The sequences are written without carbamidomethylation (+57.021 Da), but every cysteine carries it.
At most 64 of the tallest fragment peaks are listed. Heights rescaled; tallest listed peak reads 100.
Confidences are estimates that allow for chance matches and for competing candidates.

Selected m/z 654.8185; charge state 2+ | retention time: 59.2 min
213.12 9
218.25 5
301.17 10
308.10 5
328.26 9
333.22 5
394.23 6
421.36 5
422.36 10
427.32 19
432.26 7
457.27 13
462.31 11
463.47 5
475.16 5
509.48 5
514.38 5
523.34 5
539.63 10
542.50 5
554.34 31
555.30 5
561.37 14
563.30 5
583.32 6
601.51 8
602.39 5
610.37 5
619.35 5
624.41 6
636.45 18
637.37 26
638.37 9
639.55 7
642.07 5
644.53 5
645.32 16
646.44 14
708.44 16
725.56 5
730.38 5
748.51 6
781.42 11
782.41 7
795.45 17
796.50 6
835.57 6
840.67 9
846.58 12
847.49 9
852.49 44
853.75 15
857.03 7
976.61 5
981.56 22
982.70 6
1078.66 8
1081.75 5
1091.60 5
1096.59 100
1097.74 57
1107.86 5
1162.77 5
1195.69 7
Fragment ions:
b2	213.12
y2	218.25
b3	328.26
y3	333.22
b4	457.27
y4	462.31
b5	514.38
y5	561.37
b6-H2O	583.32
y6	708.44
b7-H2O	730.38
b7	748.51
y7	795.45
y7 13C	796.50
y8	852.49
b9	976.61
y9	981.56
y9 13C	982.70
b10	1091.60
y10	1096.59
y10 13C	1097.74
y11	1195.69
Best match: LVDEGSFVEDAK [near certain]
PTMs: none | Elemental formula: C57H89N13O22 | Theoretical neutral mass: 1307.6245 Da | Precursor mass error: -1.6 ppm | Share of listed intensity explained: 50% | Bond coverage: 10 of 11 | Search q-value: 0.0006 | From protein: Carboxyl transferase domain protein (MXAN_3759, Q1D5Y2) | Residues: 45-56 | Species: Myxococcus xanthus | Specificity: one end was not made by the enzyme

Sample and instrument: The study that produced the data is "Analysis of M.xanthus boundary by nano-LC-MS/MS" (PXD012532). Derived from Myxococcus xanthus DK 1622. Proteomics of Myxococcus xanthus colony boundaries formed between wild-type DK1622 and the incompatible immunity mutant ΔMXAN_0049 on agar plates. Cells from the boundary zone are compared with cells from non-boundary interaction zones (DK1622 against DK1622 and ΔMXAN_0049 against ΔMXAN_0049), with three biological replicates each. Experimental condition: strain: DK1622; material: colony cells from interaction zone; medium: CTT agar (1.5%); pairing: wild type with wild type (non-boundary); genotype: wild type. Digestion: trypsin. Fragmentation by CID; spectra measured on LTQ Orbitrap Velos. MS2 resolution: low (0.5 m/z tolerance).